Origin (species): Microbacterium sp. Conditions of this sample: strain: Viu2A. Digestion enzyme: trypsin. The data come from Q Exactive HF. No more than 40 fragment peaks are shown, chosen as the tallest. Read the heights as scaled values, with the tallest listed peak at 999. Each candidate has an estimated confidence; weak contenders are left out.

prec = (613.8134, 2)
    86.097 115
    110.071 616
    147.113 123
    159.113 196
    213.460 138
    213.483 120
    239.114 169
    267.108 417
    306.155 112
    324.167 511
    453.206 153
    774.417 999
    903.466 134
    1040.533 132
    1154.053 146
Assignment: SVHEPMQTGIK 90%
Modifications: none
Calculated monoisotopic mass: 1225.6125 Da
Precursor error: -0.2 ppm
Share of listed intensity explained: 90%
Backbone bonds with an ion: 4 of 10
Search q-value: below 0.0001
Marked peaks: imm. L/I 86.097 | imm. H 110.071 | y1 147.113 | a2 159.113 | int(HE-28) 239.114 | int(HE) 267.108 | b3-18 306.155 | b3 324.167 | b4 453.206 | y7 774.417 | y8 903.466 | y9 1040.533